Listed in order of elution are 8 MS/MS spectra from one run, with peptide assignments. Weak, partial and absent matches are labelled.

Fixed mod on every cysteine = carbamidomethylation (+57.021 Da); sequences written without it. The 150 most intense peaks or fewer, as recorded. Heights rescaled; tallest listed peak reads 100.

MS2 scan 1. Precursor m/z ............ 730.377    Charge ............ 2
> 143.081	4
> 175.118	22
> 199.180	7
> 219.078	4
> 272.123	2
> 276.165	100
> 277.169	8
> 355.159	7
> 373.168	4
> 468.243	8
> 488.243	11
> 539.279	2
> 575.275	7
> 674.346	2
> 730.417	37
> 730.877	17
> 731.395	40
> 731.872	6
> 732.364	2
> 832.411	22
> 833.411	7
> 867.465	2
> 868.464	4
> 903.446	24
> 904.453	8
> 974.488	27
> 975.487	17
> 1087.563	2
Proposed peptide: AAETLAATGVSPDTR (firm)
Molecular formula: C60H102N18O24
Theoretical neutral mass: 1458.7314 Da
Intensity explained: 71%
Bonds covered: 11 of 14
Residues the ladder does not order: T8-G9, P12-D13
Fragment annotation: 175.118 y1, 276.165 y2, 488.243 y4, 575.275 y5, 674.346 y6, 832.411 y8, 903.446 y9, 974.488 y10, 1087.563 y11, 143.081 b2, 272.123 b3, 373.168 b4, 355.159 b4-H2O, 468.243 b5-H2O, 539.279 b6-H2O, 277.169 y2 isotope, 833.411 y8 isotope, 904.453 y9 isotope, 975.487 y10 isotope

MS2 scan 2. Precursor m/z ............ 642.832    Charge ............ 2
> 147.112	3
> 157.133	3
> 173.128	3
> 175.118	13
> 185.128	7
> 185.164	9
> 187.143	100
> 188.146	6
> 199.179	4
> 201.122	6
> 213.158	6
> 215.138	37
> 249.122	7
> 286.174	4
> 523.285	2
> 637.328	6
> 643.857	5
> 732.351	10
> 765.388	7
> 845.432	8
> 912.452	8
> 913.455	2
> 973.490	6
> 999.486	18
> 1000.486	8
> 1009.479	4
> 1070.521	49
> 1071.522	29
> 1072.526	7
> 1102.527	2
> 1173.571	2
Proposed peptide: TIASFQNTQFK (firm)
Molecular formula: C58H89N15O18
Theoretical neutral mass: 1283.6510 Da
Intensity explained: 78%
Bonds covered: 7 of 10
Residues the ladder does not order: T1-I2, T8-F10
Fragment annotation: 147.112 y1, 523.285 y4, 637.328 y5, 765.388 y6, 912.452 y7, 999.486 y8, 1070.521 y9, 215.138 b2, 286.174 b3, 187.143 a2, 157.133 int. IA-CO, 185.128 int. IA, 188.146 a2 isotope, 913.455 y7 isotope, 1000.486 y8 isotope, 1071.522 y9 isotope, 1072.526 y9 2nd isotope

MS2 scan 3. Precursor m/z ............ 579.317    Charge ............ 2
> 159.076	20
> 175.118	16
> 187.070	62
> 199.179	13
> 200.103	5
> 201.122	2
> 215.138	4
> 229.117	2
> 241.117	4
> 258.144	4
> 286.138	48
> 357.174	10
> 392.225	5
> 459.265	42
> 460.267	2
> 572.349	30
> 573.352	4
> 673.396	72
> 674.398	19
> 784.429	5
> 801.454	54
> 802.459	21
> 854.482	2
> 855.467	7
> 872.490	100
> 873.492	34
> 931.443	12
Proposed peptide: DAVAQTIGNLR (firm)
Molecular formula: C48H84N16O17
Theoretical neutral mass: 1156.6200 Da
Intensity explained: 94%
Bonds covered: 7 of 10
Residues the ladder does not order: D1-A2, G8-L10
Fragment annotation: 175.118 y1, 459.265 y4, 572.349 y5, 673.396 y6, 801.454 y7, 872.490 y8, 187.070 b2, 286.138 b3, 357.174 b4, 784.429 y7-NH3, 392.225 y7-H2O^2, 854.482 y8-H2O, 855.467 y8-NH3, 159.076 a2, 258.144 a3, 200.103 int. AQ, 215.138 int. TI, 460.267 y4 isotope, 573.352 y5 isotope, 674.398 y6 isotope, 802.459 y7 isotope, 873.492 y8 isotope

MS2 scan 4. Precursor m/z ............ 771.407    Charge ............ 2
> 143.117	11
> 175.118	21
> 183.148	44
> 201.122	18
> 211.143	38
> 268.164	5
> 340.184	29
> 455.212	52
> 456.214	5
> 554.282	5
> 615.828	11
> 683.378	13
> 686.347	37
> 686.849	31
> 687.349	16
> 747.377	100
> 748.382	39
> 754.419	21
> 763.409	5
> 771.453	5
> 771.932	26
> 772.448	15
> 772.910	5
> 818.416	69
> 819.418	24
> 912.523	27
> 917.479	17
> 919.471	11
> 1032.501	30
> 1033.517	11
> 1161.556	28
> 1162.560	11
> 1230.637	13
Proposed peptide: GLPLEDVAPQSM[Oxidation]LR (firm)
Molecular formula: C66H112N18O22S
Theoretical neutral mass: 1540.7919 Da
Intensity explained: 82%
Bonds covered: 8 of 13
Residues the ladder does not order: G1-L2, P9-L13
Fragment annotation: 175.118 y1, 747.377 y6, 818.416 y7, 917.479 y8, 1032.501 y9, 1161.556 y10, 686.347 y12^2, 268.164 b3, 683.378 y6-CH4SO, 754.419 y7-CH4SO, 143.117 a2, 183.148 int. LP-CO, 211.143 int. LP, 340.184 int. PLE, 455.212 int. PLED, 554.282 int. PLEDV, 456.214 int. PLED isotope, 686.849 y12^2 isotope, 687.349 y12^2 2nd isotope, 748.382 y6 isotope, 819.418 y7 isotope, 1162.560 y10 isotope

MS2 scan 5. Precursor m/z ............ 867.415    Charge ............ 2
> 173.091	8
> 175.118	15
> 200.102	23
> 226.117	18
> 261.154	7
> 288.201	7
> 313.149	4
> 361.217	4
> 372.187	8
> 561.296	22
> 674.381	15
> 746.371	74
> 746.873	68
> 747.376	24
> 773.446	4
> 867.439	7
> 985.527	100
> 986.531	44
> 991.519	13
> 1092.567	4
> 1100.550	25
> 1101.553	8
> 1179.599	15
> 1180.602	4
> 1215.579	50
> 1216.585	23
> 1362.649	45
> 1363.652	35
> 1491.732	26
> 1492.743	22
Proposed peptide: ATAQFDDPDVIAEVSR (good)
Molecular formula: C74H116N20O28
Theoretical neutral mass: 1732.8268 Da
Intensity explained: 62%
Bonds covered: 10 of 15
Residues the ladder does not order: A1-T2, A3-Q4, P8-D9, A12-E13, V14-S15
Fragment annotation: 175.118 y1, 361.217 y3, 561.296 y5, 674.381 y6, 773.446 y7, 985.527 y9, 1100.550 y10, 1215.579 y11, 1362.649 y12, 173.091 b2, 372.187 b4, 226.117 b3-H2O, 200.102 int. AQ, 986.531 y9 isotope, 1101.553 y10 isotope, 1216.585 y11 isotope, 1363.652 y12 isotope
Apparently also in the isolation window: AAVPSGASTGAFEAVELR, 2+, precursor 866.95. Ions: 288.201 y2, 991.519 y9, 1092.567 y10, 1179.599 y11, 1491.732 y15

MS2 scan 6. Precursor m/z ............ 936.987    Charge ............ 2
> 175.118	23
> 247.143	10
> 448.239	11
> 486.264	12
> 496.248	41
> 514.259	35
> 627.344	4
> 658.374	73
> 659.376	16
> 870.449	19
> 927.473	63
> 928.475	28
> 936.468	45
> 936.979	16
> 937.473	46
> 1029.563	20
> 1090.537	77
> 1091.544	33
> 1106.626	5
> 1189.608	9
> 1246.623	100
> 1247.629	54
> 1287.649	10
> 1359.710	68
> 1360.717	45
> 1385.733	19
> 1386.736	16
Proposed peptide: AGGATGVIGVYGPDPIAETK (good)
Molecular formula: C83H133N21O28
Theoretical neutral mass: 1871.9629 Da
Intensity explained: 78%
Bonds covered: 8 of 19
Residues the ladder does not order: A1-V7, P13-D14, P15-I16, A17-K20
Fragment annotation: 448.239 y4, 658.374 y6, 870.449 y8, 927.473 y9, 1090.537 y10, 1189.608 y11, 1246.623 y12, 1359.710 y13, 514.259 b7, 627.344 b8, 496.248 b7-H2O, 486.264 a7, 936.979 precursor^2, 659.376 y6 isotope, 928.475 y9 isotope, 1091.544 y10 isotope, 1247.629 y12 isotope, 1360.717 y13 isotope

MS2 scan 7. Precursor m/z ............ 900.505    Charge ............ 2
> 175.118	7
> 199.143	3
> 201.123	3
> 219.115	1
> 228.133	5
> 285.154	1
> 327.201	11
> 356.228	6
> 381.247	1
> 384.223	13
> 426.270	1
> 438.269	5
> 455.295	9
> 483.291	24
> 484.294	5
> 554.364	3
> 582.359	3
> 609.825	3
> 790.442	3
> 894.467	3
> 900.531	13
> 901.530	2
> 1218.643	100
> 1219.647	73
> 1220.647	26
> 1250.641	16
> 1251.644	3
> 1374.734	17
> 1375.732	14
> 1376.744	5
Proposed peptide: VVAGVGVPQVTAIYEAAR (good)
Molecular formula: C81H134N22O24
Theoretical neutral mass: 1798.9941 Da
Intensity explained: 84%
Bonds covered: 7 of 17
Residues the ladder does not order: A3-G4, P8-V10, T11-A17
Fragment annotation: 175.118 y1, 894.467 y8, 1218.643 y11, 609.825 y11^2, 1374.734 y13, 199.143 b2, 327.201 b4, 426.270 b5, 483.291 b6, 582.359 b7, 790.442 b9-NH3, 455.295 a6, 554.364 a7, 201.123 int. VT, 228.133 int. QV, 285.154 int. AGVG, 484.294 b6 isotope, 1219.647 y11 isotope, 1220.647 y11 2nd isotope, 1375.732 y13 isotope, 1376.744 y13 2nd isotope

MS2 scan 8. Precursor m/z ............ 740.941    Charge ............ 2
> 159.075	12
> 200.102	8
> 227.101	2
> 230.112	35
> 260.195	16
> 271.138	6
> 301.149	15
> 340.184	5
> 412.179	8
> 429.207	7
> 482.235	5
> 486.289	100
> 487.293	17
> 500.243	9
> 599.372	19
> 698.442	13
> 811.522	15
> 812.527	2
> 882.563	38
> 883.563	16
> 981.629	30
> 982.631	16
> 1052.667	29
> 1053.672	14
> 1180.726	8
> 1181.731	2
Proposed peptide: TGAAQAVALVIPELK (tentative); or TGAAQAVALVLPELK (tentative)
Mass alone cannot separate the I and L versions.
Fragment annotation (first sequence): 260.195 y2, 486.289 y4, 599.372 y5, 698.442 y6, 811.522 y7, 882.563 y8, 981.629 y9, 1052.667 y10, 1180.726 y11, 159.075 b2, 230.112 b3, 301.149 b4, 429.207 b5, 500.243 b6, 412.179 b5-NH3, 482.235 b6-H2O, 200.102 int. AQ, 227.101 int. PE, 271.138 int. AAQ, 340.184 int. IPE, 487.293 y4 isotope, 812.527 y7 isotope, 883.563 y8 isotope, 982.631 y9 isotope, 1053.672 y10 isotope, 1181.731 y11 isotope

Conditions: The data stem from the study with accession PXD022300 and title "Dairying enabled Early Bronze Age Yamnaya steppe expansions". Ancient dental calculus from individuals of the western Eurasian steppe, from the Eneolithic to the Late Bronze Age, was analysed by shotgun palaeoproteomics. The aim was to detect dietary milk proteins and their animal source, and to test whether dairying began at the start of the Early Bronze Age. Each run is one individual's calculus extract. The digestion used trypsin. The spectra were recorded on Q Exactive HF.